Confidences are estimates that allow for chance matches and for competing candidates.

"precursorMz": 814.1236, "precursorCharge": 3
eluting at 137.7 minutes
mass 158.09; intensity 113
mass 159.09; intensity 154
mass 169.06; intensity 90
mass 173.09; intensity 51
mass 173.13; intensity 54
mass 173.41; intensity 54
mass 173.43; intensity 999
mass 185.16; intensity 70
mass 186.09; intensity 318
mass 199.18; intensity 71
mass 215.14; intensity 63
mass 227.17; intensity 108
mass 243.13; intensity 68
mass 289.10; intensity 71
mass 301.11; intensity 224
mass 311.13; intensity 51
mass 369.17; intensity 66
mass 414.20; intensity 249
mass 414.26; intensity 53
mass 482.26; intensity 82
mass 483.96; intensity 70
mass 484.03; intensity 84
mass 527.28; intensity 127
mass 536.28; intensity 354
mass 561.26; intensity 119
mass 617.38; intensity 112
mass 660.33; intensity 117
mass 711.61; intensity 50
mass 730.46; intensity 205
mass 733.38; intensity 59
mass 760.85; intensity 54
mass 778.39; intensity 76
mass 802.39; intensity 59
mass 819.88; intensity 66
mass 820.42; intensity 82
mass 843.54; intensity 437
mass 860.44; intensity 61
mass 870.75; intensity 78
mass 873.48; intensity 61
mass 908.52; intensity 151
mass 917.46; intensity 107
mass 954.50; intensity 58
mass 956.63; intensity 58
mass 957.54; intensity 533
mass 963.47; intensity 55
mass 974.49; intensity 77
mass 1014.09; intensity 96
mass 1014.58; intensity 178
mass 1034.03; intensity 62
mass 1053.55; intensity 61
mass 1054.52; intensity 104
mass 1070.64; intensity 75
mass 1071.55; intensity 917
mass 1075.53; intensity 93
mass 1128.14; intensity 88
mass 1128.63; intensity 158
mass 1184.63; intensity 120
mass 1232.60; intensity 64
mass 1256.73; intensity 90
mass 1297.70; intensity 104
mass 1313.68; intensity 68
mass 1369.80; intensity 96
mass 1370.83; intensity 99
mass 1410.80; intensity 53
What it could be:
- NADLLPVGLHLLIPGGSIVNENGK, confident
PTMs: none
Chemical formula: C109H182N30O33
Calculated monoisotopic mass: 2439.3486 Da
Bond coverage: 13 of 23
Precursor neutral mass: 2439.349 Da
Order not fixed by the main ion series: N1-A2, P6-H10, S17-I18, N20-K24
Fragment annotation: 561.26 (y5), 660.33 (y6), 860.44 (y8), 917.46 (y9), 974.49 (y10), 1071.55 (y11), 536.28 (y11 2+), 1184.63 (y12), 1297.70 (y13), 1410.80 (y14), 957.54 (y19 2+), 1014.09 (y20 2+), 1070.64 (y21 2+), 1128.14 (y22 2+), 186.09 (b2), 301.11 (b3), 414.20 (b4), 527.28 (b5), 1256.73 (b12), 1369.80 (b13), 1053.55 (y11-H2O), 1054.52 (y11-NH3), 169.06 (b2-NH3), 158.09 (a2), 199.18 (LL-CO internal), 227.17 (LL internal), 617.38 (PVGLHL internal)

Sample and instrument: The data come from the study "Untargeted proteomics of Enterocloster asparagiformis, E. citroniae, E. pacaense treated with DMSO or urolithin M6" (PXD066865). Sample conditions: material: cell lysate; treatment: vehicle (DMSO); time: 4 h. Proteolysis: trypsin. The instrument was Orbitrap Fusion.